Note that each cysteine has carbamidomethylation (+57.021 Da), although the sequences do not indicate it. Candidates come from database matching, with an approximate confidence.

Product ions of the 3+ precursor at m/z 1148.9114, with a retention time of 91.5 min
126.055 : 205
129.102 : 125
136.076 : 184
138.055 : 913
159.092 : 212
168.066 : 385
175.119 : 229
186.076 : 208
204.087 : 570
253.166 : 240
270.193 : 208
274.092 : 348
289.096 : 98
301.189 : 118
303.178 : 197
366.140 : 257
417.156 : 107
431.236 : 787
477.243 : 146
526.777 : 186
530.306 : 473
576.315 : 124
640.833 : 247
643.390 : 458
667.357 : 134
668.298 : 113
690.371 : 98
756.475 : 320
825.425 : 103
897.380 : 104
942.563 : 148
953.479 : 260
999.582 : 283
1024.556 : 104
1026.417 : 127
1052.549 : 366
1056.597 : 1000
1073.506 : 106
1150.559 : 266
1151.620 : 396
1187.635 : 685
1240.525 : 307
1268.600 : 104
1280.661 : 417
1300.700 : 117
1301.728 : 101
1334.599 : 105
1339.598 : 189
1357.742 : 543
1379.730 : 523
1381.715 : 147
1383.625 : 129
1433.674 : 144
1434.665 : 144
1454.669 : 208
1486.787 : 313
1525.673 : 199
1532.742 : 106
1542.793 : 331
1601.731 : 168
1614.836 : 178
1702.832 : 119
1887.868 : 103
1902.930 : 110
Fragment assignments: 175.12 (y1+ +R); 303.18 (y2+ +Q); 431.24 (y3+ +Q); 530.31 (y4+ +V); 643.39 (y5+ +L); 756.48 (y6+ +L); 942.56 (y7+ +W); 999.58 (y8+ +G); 1056.60 (y9+ +G); 1187.64 (y10+ +M); 1357.74 (y12+ +GL); 1486.79 (y13+ +E); 1614.84 (y14+ +Q); 1902.93 (y16+ +CQ); 270.19 (b2+ +IR); 667.36 (b7+); 825.43 (b9+ +SA); 953.48 (b10+ +Q); 477.24 (b10++); 1052.55 (b11+ +V); 526.78 (b11++); 1151.62 (b12+ +V); 576.32 (b12++); 1280.66 (b13+ +E); 640.83 (b13++); 1379.73 (b14+ +V); 690.37 (b14++); 1542.79 (b15+ +Y); 1702.83 (b16+ +C); 253.17 (b2-NH3+); 1024.56 (a11+); 289.10 (internal-CQ); 417.16 (internal-CQQ); 136.08 (immonium Y); 159.09 (immonium W)
Candidate peptides:
1. IRPGGADSAQVVEVYCQQEGLMGGWLLVQQR [almost certain]
Intensity explained: 63%; Source protein: Fibrinogen C-terminal domain-containing protein (fga, A0A8C4DM08); Precursor neutral mass: 3443.712 Da; Residues the ladder does not order: I1-R2, P3-D7, S8-A9, G20-L21

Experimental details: Taxon: Dicentrarchus labrax. Sample details: material: blood serum. Proteins were digested with trypsin. Run on Orbitrap Exploris 480.